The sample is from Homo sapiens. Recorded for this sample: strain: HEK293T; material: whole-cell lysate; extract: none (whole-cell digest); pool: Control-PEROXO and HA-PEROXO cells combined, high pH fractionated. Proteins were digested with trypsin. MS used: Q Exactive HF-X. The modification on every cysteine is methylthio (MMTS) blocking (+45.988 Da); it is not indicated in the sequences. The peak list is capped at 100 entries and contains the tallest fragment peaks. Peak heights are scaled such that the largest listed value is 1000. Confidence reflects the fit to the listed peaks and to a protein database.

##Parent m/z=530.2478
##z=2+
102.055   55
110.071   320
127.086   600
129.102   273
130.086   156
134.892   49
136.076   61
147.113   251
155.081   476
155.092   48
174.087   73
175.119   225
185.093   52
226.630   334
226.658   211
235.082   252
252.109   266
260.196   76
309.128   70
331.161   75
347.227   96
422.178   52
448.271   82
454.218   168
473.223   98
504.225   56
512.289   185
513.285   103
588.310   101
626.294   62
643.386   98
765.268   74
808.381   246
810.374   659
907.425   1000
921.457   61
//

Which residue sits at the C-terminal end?
That is lysine (K).

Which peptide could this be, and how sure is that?
NHGMGDTSIK
How sure: 99%

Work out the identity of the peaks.
147.113 -> y1+ +K, 260.196 -> y2+ +I, 347.227 -> y3+ +S, 448.271 -> y4+ +T, 808.381 -> y8+, 473.223 -> y9++ +H, 252.109 -> b2+ +NH, 309.128 -> b3+ +G, 129.102 -> y1-H2O+, 130.086 -> y1-NH3+, 235.082 -> b2-NH3+, 110.071 -> immonium H